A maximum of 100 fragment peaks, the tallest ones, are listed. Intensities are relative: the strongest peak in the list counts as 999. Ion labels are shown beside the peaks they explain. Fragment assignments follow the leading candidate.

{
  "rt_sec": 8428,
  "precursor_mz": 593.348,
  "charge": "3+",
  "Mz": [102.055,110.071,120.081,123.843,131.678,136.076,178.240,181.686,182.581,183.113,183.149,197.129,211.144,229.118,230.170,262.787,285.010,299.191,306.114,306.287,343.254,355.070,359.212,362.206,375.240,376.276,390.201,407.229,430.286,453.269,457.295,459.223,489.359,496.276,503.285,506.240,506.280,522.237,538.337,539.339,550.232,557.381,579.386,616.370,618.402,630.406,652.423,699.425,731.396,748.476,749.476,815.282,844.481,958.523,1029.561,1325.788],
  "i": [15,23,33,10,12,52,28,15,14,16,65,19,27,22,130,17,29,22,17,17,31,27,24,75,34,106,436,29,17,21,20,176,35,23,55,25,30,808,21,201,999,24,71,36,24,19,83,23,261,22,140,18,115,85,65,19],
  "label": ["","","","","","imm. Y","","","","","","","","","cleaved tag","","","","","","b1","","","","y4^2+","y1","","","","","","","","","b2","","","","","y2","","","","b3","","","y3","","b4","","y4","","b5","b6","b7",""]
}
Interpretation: [+229.1629]-IC[+57.0215]LDLNAPLYK[+229.1629]
Posterior probability: 99%
Runners-up: n/a
Mods: a TMT 6/10/11-plex tag on the N-terminus, carbamidomethylation on C2 and a TMT 6/10/11-plex tag on K11; Formula: C76[13C]8H138N16[15N]2O21S; Calculated monoisotopic mass: 1777.0214 Da; Intensity explained: 29%; Backbone bonds with an ion: 10 of 10; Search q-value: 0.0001; Neutral mass: 1777.022 Da; Order not fixed by the main ion series: none

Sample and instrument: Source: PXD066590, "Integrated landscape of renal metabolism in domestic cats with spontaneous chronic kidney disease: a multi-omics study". Biological source: Felis catus. Sample conditions: material: kidney medulla. The protease here was trypsin. Instrument | Orbitrap Fusion Lumos.